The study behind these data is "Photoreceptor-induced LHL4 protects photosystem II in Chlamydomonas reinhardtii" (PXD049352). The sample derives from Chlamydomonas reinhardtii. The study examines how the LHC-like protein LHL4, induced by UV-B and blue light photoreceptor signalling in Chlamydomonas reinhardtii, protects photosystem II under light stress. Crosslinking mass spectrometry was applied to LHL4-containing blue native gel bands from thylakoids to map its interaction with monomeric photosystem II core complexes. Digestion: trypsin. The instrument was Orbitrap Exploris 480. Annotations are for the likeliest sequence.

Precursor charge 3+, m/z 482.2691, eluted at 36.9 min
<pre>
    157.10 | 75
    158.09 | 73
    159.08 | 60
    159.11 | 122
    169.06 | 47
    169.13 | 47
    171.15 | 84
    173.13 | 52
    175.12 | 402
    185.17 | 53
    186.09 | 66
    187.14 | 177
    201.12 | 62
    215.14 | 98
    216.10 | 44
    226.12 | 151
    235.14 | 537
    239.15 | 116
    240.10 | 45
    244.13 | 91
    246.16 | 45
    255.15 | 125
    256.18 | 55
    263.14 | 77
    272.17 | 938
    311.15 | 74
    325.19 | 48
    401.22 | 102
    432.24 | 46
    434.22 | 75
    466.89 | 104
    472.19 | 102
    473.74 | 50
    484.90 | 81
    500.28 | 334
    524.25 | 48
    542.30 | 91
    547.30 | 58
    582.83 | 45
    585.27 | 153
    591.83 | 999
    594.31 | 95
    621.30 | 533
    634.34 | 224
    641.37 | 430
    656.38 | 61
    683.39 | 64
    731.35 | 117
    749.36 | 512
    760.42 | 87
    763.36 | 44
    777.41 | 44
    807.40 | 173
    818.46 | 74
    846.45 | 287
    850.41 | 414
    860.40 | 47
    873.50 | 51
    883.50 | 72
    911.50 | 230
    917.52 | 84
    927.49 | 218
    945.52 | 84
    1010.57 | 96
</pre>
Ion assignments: {"157.10": "int. GV", "158.09": "y1-NH3", "175.12": "y1", "226.12": "int. SGV-H2O", "235.14": "a2", "244.13": "int. SGV", "255.15": "y2-NH3", "256.18": "int. VR", "263.14": "b2", "272.17": "y2", "401.22": "y3", "500.28": "y4", "542.30": "y10++", "582.83": "y11-H2O++", "591.83": "y11++", "641.37": "y12++", "656.38": "y6", "818.46": "a8", "846.45": "b8", "917.52": "a9", "927.49": "y9", "945.52": "b9"}
Top hit: YVVRPSSGVVEPR (high, 99%)
Molecular formula: C64H105N19O19; Calculated mass: 1443.7834 Da; Backbone bonds with an ion: 10 of 12; Source protein: Uncharacterized protein (CHLRE_03g196900v5, A8IWT7); Position in protein: 52-64; Organism: Chlamydomonas reinhardtii; Order not shown by the fragments: P5-S7